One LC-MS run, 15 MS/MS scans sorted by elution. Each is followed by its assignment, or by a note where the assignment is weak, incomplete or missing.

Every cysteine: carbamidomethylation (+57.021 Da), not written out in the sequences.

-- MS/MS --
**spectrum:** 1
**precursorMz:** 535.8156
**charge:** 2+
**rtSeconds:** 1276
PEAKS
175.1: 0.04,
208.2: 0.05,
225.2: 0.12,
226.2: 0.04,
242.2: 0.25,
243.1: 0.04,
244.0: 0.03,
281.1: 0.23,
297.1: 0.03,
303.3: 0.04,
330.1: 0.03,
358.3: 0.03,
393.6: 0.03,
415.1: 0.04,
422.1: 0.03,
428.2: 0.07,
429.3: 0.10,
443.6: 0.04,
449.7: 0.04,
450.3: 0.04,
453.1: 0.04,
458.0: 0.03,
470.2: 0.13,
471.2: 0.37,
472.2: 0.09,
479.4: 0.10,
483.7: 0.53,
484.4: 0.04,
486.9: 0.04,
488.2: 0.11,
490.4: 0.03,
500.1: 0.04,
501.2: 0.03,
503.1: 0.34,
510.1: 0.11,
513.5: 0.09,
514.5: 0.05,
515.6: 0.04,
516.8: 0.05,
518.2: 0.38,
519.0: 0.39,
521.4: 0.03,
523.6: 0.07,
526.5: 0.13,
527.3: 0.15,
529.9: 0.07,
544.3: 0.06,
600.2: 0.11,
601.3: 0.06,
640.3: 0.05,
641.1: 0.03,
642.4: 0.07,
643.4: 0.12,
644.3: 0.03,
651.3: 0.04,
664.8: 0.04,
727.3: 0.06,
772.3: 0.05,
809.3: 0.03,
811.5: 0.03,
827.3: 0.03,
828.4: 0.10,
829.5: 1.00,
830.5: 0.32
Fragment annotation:
y3: 358.3
y4: 429.3
y5: 544.3
y6: 643.4
y8: 829.5
y9^2: 479.4
b2: 242.2
b4: 428.2
b6: 642.4
y8-H2O: 811.5
y9-H2O^2: 470.2
b2-NH3: 225.2
b3-H2O: 281.1
y6+i: 644.3
y8+i: 830.5
Peptide: LQGEVDAAK[+6.0201]K[+6.0201]
How sure: 0.99
Modifications: a heavy SILAC label on K9 and a heavy SILAC label on K10 | Precursor mass error: -0.4 ppm | Explained intensity: 38%

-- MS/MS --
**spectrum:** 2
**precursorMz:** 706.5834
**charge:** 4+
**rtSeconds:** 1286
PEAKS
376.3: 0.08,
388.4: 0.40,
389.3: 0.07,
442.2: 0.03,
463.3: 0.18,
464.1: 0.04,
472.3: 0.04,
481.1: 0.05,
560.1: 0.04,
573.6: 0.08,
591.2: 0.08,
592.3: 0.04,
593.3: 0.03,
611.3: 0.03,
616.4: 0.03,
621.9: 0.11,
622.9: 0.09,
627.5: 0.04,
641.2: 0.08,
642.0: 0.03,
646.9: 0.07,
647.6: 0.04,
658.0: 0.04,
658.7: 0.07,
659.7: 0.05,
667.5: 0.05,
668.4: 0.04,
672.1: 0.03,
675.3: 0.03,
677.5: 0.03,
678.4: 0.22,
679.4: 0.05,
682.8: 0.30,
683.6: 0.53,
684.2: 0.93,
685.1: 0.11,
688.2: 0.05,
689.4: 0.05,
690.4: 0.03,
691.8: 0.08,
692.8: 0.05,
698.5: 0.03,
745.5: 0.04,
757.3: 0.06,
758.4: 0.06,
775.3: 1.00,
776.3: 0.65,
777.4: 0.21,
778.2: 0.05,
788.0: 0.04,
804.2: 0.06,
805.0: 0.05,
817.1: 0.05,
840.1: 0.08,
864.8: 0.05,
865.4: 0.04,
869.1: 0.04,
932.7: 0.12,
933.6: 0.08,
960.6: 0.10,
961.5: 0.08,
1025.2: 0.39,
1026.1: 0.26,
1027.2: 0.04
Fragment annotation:
y4: 376.3
y5: 463.3
y6: 591.2
y7: 678.4
y8: 775.3
y8^2: 388.4
y10: 960.6
b13^2: 691.8
b18^2: 932.7
b20^2: 1025.2
y12^2 or b17-H2O^3: 573.6
y7+i: 679.4
y8+i: 776.3
Peptide: GRPQGPSQDSSRQ[+0.9840]PQAGQGQPSQSGSGR
How sure: 0.35
Could also be: GRPQGPSQ[+0.9840]DSSRQPQAGQGQPSQSGSGR (0.25); GRPQGPSQDSSRQPQ[+0.9840]AGQGQPSQSGSGR (0.15); GRPQ[+0.9840]GPSQDSSRQPQAGQGQPSQSGSGR (0.10)
Too few site-determining ions to place the modification firmly.

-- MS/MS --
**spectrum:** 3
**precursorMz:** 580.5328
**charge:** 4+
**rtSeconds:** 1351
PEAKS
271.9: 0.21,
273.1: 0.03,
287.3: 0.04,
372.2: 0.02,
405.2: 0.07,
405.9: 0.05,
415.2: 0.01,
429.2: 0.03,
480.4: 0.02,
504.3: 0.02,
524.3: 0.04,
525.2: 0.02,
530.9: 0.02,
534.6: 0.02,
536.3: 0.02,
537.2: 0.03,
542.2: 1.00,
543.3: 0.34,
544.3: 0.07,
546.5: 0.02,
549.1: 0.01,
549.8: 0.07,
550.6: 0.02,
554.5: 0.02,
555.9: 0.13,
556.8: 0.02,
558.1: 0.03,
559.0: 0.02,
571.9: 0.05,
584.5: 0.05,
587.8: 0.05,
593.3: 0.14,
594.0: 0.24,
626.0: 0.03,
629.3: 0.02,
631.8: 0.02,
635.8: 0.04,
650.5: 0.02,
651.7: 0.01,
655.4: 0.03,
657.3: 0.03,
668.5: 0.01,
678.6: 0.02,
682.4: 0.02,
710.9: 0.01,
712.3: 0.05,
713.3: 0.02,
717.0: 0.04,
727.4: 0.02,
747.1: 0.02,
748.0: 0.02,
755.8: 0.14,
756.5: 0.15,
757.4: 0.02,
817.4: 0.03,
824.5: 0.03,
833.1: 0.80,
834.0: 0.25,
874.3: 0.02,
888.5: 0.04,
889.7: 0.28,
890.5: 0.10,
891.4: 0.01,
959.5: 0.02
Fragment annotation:
y4: 372.2
y5: 429.2
y6: 542.2
y6^2: 271.9
y7: 655.4
y8: 712.3
b17^2: 755.8
b19^2: 833.1
b19^3: 555.9
b20^2: 889.7
b20^3: 593.3
y6-H2O: 524.3
y6-H2O+i: 525.2
y6+i: 543.3
Peptide: GNDGAP[+15.9949]GKNGERGGP[+15.9949]GGPGLP[+15.9949]GPAGK
How sure: 0.70
Could also be: other (0.30)

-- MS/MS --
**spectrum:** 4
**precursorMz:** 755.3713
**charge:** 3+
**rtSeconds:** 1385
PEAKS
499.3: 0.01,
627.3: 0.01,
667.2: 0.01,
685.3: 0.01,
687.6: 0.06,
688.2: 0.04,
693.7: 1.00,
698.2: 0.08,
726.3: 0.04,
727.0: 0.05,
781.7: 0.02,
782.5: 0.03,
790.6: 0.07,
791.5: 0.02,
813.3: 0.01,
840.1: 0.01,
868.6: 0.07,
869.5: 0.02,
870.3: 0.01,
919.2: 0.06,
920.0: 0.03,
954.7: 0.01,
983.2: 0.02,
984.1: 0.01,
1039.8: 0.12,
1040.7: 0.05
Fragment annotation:
y14^2: 698.2
y15^2: 726.3
y16^2: 790.6
y18^2: 868.6
y19^2: 919.2
y22^2: 1039.8
y22^3: 693.7
Peptide: GEP[+15.9949]GATGVQGPP[+15.9949]GPAGEEGKRGAR
How sure: 0.35
Could also be: other (0.65)

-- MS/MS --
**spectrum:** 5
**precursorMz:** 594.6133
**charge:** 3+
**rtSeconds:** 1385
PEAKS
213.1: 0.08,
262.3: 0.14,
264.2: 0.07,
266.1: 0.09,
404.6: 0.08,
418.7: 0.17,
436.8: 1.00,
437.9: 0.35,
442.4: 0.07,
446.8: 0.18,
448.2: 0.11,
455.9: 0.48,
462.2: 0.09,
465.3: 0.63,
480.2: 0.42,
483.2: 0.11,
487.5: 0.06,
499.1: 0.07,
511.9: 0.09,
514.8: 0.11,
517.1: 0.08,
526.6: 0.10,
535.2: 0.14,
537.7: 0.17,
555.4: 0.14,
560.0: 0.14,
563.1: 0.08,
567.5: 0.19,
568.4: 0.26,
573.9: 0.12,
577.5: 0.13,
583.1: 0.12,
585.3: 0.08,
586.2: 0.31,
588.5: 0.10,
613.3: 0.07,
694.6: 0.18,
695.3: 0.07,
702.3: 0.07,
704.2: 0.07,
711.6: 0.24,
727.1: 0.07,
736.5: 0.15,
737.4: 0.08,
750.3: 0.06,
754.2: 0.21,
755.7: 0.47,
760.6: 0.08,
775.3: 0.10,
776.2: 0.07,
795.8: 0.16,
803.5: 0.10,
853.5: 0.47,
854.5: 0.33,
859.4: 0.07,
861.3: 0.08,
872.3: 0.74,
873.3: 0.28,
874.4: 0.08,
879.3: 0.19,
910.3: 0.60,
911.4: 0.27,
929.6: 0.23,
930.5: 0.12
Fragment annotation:
y7: 775.3
y8: 872.3
y8^2: 436.8
y9^2: 465.3
y10^2: 514.8
y15^2: 736.5
b5: 483.2
b8: 754.2
b10: 910.3
b10^2: 455.9
b10-H2O^2: 446.8
b15-H2O^2: 702.3
y8+i: 873.3
b10+i: 911.4
Peptide: GPRGDP[+15.9949]GTVGPP[+15.9949]GPM[+15.9949]GER
How sure: 0.25
Could also be: GPRGDP[+15.9949]GTVGPP[+15.9949]GP[+15.9949]MGER (0.10); other (0.65)
Too few site-determining ions to place the modification firmly.

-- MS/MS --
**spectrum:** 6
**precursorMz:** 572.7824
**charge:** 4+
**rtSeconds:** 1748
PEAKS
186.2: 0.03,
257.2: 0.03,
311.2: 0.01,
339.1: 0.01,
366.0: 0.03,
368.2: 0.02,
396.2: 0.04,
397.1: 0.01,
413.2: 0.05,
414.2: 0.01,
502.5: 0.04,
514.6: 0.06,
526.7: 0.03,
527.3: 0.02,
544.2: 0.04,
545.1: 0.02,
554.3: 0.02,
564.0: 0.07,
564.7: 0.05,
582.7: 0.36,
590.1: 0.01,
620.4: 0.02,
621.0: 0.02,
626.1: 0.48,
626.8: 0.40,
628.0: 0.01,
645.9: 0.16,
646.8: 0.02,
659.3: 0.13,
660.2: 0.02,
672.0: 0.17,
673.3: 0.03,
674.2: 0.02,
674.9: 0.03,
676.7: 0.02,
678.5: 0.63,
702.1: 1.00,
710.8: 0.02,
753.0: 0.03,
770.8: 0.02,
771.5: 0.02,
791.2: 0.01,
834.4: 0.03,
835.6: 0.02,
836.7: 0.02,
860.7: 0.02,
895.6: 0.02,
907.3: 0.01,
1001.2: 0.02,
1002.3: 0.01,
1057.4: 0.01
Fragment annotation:
y16^3: 514.6
y18^3: 582.7
y19^3: 626.1
y20^3: 659.3
y22^3: 702.1
b2: 186.2
b3: 257.2
b5: 413.2
b6: 544.2
y21-H2O^3: 672.0
b5-NH3: 396.2
b6-NH3: 527.3
b5-NH3+i: 397.1
b5+i: 414.2
b6+i: 545.1
Peptide: GQAGVMGFP[+15.9949]GPKGTAGEP[+15.9949]GKAGER
How sure: 0.30
Could also be: other (0.70)

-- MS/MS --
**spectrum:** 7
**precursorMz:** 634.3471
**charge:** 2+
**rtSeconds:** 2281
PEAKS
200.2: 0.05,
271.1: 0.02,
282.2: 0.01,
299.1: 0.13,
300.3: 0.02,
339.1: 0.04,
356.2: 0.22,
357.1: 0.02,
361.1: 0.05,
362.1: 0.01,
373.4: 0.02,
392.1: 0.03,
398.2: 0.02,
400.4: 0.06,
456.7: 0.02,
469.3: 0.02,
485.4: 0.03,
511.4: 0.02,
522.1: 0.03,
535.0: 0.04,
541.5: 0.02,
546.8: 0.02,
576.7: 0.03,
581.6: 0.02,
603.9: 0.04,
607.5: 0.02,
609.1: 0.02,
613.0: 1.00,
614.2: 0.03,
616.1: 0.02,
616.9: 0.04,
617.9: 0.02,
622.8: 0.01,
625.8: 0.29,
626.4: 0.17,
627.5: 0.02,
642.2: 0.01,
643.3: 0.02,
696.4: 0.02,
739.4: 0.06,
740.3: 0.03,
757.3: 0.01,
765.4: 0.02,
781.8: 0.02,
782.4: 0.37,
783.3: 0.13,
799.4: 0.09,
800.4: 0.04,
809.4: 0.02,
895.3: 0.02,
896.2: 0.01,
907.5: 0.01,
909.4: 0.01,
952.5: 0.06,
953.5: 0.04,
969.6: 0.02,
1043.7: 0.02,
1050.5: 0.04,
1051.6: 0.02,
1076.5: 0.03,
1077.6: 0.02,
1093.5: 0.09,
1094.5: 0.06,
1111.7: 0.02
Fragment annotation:
y3: 361.1
y7: 799.4
y7^2: 400.4
y8^2: 456.7
y9^2: 485.4
y10^2: 535.0
b2: 200.2
b3: 299.1
b4: 356.2
b9: 907.5
b11: 1093.5
y7-NH3: 782.4
y9-NH3: 952.5
y10-H2O: 1050.5
b4-NH3: 339.1
b11-NH3: 1076.5
a3: 271.1
b4+i: 357.1
y3+i: 362.1
y7-NH3+i: 783.3
y7+i: 800.4
y9-NH3+i: 953.5
b11-NH3+i: 1077.6
b11+i: 1094.5
Peptide: [+43.0058]-GVVGLPGQRGER
How sure: 0.85
Could also be: other (0.15)
Modifications: carbamylation on the N-terminus | Precursor mass error: +0.3 ppm | Explained intensity: 43%

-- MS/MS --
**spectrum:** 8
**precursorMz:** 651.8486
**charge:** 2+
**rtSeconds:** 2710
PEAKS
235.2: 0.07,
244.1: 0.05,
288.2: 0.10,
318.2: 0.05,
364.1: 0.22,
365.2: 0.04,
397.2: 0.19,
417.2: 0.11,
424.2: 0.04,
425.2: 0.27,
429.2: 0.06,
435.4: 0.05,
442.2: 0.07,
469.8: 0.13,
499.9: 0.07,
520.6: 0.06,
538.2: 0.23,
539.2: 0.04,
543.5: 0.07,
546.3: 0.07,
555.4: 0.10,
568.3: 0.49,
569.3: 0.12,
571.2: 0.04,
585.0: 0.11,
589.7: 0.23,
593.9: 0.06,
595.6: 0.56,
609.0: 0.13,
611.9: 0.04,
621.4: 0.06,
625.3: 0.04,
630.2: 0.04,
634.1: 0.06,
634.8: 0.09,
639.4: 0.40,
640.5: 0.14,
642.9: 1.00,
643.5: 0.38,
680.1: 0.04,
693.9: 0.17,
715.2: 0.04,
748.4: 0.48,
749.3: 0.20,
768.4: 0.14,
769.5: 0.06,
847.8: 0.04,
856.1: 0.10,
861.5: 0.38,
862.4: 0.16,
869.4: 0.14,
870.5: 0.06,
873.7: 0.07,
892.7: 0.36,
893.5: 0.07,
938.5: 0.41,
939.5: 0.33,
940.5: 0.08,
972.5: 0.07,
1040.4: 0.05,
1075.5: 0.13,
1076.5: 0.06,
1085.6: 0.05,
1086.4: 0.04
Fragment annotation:
y2: 288.2
y3: 417.2
y4: 546.3
y6: 748.4
y7: 861.5
y9: 1075.5
b4: 442.2
b5: 555.4
y5-NH3: 630.2
b4-H2O: 424.2
b4-NH3: 425.2
b8-NH3: 869.4
y9^2 or b5-NH3: 538.2
precursor-H2O^2: 642.9
y6+i: 749.3
y7+i: 862.4
b8-NH3+i: 870.5
y9+i: 1076.5
Peptide: QVDVLTTEQ[+0.9840]LR
How sure: 0.98
Modifications: deamidation on Q9 | Precursor mass error: -0.0 ppm | Explained intensity: 37%

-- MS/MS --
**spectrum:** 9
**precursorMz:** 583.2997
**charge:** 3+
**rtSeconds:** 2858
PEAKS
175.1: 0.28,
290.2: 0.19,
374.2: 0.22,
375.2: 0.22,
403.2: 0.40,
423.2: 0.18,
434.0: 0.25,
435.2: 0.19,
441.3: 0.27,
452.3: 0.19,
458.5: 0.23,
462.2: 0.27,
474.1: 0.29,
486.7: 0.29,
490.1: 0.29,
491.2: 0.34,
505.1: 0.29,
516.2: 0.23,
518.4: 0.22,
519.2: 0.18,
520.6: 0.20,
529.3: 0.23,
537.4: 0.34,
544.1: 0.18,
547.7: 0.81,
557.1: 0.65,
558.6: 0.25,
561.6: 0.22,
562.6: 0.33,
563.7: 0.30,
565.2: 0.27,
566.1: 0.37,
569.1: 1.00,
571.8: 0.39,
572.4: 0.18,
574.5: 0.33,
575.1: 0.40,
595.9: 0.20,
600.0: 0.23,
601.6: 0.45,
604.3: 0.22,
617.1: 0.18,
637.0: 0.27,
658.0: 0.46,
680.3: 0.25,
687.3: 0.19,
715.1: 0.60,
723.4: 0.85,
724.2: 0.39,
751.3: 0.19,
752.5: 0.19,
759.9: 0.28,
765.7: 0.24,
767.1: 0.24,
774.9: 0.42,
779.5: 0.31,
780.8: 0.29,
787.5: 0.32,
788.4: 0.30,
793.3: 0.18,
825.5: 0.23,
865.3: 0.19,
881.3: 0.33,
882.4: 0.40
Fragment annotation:
y2: 290.2
y3: 403.2
y4: 474.1
y7^2: 423.2
y9^2: 537.4
y10^2: 601.6
y11^2: 658.0
y12^2: 723.4
b3: 434.0
b7^2: 452.3
b8^2: 516.2
y1 or b1: 175.1
y13^2 or b13^2: 787.5
Peptide: [+43.0058]-MQMLKLDKENAIDR
How sure: 0.40
Could also be: [+43.0058]-MQMLKLDKENALDR (0.40); other (0.20)
These differ only by I and L, which have the same mass.

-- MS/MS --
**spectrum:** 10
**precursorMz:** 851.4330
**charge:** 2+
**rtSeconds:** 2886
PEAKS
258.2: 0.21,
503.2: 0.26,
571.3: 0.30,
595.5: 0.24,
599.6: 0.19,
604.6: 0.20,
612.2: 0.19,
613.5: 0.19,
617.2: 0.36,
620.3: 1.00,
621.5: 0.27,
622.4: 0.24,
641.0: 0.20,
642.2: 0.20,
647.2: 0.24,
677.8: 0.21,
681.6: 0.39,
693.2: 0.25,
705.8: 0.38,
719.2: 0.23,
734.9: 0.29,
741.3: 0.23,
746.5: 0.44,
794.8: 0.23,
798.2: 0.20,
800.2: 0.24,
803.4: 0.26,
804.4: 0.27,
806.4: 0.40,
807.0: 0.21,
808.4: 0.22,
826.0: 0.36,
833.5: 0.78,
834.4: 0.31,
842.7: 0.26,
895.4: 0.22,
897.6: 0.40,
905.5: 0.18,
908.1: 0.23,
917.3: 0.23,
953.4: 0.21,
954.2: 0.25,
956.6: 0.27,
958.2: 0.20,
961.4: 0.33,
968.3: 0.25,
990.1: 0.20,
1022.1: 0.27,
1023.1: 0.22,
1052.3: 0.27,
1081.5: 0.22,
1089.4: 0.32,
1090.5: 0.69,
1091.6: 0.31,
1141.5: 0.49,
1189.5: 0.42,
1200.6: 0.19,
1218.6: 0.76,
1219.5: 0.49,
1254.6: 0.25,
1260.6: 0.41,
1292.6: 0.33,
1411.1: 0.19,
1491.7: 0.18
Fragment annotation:
y5: 503.2
y6: 617.2
y7: 746.5
y8: 833.5
y9: 961.4
y10: 1090.5
y11: 1218.6
b2: 258.2
b5: 612.2
b6: 741.3
b8: 956.6
y11-H2O: 1200.6
b5-NH3: 595.5
precursor-H2O^2: 842.7
y8+i: 834.4
y10+i: 1091.6
y11+i: 1219.5
Peptide: WALLQEQSQ[+0.9840]NTGVAR
How sure: 0.95
Modifications: deamidation on Q9 | Precursor mass error: +1.9 ppm | Explained intensity: 32%

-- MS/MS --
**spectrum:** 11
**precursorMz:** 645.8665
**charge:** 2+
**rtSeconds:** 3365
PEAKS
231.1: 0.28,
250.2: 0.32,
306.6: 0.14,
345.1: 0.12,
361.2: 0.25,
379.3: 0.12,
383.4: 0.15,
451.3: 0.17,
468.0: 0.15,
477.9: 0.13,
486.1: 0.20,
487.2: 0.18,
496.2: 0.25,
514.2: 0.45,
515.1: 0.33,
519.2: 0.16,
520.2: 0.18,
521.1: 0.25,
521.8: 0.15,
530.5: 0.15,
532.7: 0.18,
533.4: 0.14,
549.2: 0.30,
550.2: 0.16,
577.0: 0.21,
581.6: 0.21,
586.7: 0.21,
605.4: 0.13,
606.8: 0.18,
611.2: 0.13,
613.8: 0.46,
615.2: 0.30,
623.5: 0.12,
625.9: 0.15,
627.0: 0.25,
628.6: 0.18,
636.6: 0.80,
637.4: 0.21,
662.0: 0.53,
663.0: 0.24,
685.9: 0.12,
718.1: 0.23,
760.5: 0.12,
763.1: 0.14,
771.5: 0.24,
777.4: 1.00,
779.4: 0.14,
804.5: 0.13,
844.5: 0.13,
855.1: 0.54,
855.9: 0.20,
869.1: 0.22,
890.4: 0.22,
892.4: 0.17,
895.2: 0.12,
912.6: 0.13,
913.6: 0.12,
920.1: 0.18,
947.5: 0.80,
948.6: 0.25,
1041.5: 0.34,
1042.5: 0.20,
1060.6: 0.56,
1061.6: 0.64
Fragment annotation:
y2: 250.2
y3: 379.3
y5: 549.2
y7: 777.4
y8: 890.4
y9: 947.5
y10: 1060.6
b2: 231.1
b5: 514.2
b9: 912.6
b10: 1041.5
y3-H2O: 361.2
b5-H2O: 496.2
b6-H2O: 611.2
precursor-H2O^2: 636.6
y9+i: 948.6
b10+i: 1042.5
Peptide: TELGLDLGLEPK[+6.0201]
How sure: 0.99
Modifications: a heavy SILAC label on K12 | Precursor mass error: +0.8 ppm | Explained intensity: 40%

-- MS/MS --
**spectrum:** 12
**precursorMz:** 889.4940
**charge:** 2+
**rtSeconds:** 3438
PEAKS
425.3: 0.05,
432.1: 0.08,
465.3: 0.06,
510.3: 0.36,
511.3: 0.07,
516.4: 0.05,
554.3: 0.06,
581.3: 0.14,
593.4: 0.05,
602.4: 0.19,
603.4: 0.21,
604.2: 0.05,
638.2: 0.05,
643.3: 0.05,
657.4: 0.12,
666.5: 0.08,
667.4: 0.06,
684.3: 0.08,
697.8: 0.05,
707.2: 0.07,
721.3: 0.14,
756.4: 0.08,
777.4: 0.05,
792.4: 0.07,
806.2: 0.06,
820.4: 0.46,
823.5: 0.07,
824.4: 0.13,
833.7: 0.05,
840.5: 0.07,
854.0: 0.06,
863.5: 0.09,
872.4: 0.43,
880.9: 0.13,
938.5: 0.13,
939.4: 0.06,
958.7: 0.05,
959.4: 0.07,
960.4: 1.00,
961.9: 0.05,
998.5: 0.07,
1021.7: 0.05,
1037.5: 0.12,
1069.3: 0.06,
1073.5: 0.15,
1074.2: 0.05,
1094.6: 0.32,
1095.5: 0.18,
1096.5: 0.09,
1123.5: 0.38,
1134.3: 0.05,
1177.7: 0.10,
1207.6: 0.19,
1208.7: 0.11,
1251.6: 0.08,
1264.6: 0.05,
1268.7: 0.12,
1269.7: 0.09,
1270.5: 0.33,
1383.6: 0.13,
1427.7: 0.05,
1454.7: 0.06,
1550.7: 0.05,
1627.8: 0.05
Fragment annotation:
y4: 510.3
y5: 581.3
y7: 824.4
y8: 938.5
y9: 1037.5
y10: 1094.6
y11: 1207.6
y14: 1550.7
b6: 684.3
b8: 840.5
b12: 1268.7
b4-NH3: 425.3
b5-NH3: 554.3
b6-H2O: 666.5
b8-NH3: 823.5
b12-NH3: 1251.6
y4+i: 511.3
y8+i: 939.4
y10+i: 1095.5
y11+i: 1208.7
b12+i: 1269.7
Peptide: QVTLEIGVNNEAPFIK[+6.0201]
How sure: 0.99
Modifications: a heavy SILAC label on K16 | Precursor mass error: +1.0 ppm | Explained intensity: 32%

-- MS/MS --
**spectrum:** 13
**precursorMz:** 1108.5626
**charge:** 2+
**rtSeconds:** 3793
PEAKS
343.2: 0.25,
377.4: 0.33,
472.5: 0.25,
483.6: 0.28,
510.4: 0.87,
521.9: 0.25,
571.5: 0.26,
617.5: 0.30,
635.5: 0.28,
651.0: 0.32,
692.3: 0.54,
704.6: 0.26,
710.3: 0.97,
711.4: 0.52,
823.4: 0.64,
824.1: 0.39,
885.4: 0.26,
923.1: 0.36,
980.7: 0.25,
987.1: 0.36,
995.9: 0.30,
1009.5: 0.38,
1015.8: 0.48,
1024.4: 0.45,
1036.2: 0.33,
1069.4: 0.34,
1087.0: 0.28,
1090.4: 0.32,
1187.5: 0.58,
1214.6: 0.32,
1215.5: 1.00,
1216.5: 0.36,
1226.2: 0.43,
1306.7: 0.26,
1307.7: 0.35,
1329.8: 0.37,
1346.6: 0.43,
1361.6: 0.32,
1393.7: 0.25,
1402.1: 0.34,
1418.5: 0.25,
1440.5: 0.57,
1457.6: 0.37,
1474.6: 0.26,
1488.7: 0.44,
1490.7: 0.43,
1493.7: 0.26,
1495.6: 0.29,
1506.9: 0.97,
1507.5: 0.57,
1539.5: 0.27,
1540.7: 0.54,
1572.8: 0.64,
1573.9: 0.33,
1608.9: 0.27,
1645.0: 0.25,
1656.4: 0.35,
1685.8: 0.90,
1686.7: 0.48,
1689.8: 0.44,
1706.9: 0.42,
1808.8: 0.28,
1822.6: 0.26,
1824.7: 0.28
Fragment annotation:
y4: 510.4
y6: 710.3
y7: 823.4
y11: 1215.5
y12: 1329.8
y13: 1457.6
y14: 1572.8
y15: 1685.8
b13: 1393.7
b14: 1506.9
b16: 1706.9
b14-H2O: 1488.7
y6+i: 711.4
y11+i: 1216.5
y14+i: 1573.9
y15+i: 1686.7
Peptide: AVFNVLDQNGDGYITVDELK[+6.0201]
How sure: 0.90
Modifications: a heavy SILAC label on K20 | Precursor mass error: +0.1 ppm | Explained intensity: 37%

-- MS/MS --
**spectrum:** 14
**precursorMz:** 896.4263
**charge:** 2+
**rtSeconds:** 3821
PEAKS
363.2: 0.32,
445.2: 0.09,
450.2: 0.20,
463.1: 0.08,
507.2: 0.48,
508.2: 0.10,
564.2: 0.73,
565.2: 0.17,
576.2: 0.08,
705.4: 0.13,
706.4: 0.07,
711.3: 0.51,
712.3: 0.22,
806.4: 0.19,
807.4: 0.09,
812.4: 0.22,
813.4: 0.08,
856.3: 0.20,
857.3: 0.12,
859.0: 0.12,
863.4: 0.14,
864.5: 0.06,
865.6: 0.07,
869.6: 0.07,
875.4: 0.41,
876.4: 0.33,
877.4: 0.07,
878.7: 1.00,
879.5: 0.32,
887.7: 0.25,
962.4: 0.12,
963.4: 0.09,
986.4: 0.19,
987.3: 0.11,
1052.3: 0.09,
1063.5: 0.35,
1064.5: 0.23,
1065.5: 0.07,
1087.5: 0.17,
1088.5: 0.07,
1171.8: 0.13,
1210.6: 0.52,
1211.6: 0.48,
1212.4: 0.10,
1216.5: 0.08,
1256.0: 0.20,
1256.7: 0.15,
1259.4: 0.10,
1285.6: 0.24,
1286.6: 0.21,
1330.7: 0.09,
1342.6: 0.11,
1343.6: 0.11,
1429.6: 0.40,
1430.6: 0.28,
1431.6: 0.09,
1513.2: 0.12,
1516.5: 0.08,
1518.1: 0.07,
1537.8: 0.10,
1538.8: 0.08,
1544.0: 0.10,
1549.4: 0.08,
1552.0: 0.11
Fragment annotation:
y3: 363.2
y4: 450.2
y5: 507.2
y6: 564.2
y7: 711.3
y8: 812.4
y10: 986.4
y11: 1087.5
b6: 705.4
b7: 806.4
b12: 1285.6
b13: 1342.6
b14: 1429.6
b8-H2O: 875.4
b9-H2O: 962.4
b10-H2O: 1063.5
b11-H2O: 1210.6
a8: 865.6
precursor-H2O^2: 887.7
y5+i: 508.2
y6+i: 565.2
b6+i: 706.4
y7+i: 712.3
b7+i: 807.4
y8+i: 813.4
y10+i: 987.3
y11+i: 1088.5
b11-H2O+i: 1211.6
b12+i: 1286.6
b13+i: 1343.6
b14+i: 1430.6
Peptide: [+43.0058]-ATTFLQTSSTFGGSSTR
How sure: 0.90
Modifications: carbamylation on the N-terminus | Precursor mass error: -3.0 ppm | Explained intensity: 61%

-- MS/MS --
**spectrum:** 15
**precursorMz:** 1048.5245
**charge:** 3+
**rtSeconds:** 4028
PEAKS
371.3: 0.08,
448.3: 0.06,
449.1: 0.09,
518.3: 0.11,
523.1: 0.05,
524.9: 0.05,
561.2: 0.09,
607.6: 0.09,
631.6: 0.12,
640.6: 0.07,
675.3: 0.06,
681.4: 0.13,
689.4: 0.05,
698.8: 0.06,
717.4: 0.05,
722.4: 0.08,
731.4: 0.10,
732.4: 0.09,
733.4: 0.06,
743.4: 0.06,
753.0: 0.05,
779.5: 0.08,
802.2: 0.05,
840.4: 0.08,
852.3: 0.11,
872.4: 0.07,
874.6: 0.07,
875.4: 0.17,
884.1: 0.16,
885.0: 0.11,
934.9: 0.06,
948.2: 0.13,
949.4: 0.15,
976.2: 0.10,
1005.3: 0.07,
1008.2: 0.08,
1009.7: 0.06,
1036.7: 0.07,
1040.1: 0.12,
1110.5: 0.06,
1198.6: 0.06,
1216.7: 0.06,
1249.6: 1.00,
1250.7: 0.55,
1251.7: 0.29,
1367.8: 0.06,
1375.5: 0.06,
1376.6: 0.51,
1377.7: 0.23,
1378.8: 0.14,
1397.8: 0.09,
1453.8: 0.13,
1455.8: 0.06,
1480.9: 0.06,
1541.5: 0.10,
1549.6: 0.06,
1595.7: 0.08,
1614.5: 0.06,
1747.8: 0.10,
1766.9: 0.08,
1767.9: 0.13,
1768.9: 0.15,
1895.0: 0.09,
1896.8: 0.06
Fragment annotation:
y4: 448.3
y12^2: 698.8
y13: 1453.8
y16: 1766.9
y16^2: 884.1
b7: 743.4
b12^2: 689.4
b16: 1747.8
b16^2: 874.6
b17: 1895.0
b17^2: 948.2
y11 or y22^2: 1249.6
Peptide: DAQLSMPTKQ[+0.9840]LYPESGFPEDFSILTTVK
How sure: 0.40
Could also be: DAQ[+0.9840]LSMPTKQLYPESGFPEDFSILTTVK (0.35); other (0.25)
Too few site-determining ions to place the modification firmly.

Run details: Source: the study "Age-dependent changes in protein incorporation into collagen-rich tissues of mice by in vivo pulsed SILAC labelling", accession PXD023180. This sample is of Mus musculus origin. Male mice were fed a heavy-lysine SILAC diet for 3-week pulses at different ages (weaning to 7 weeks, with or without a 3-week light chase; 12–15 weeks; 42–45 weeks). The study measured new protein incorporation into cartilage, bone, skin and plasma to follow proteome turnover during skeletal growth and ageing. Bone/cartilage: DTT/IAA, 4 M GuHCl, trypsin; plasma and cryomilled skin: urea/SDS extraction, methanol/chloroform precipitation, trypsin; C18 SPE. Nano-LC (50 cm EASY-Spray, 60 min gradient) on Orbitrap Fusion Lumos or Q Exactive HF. Proteins were digested with trypsin. Dissociation method: CID. Fragment tolerance: 0.5 m/z.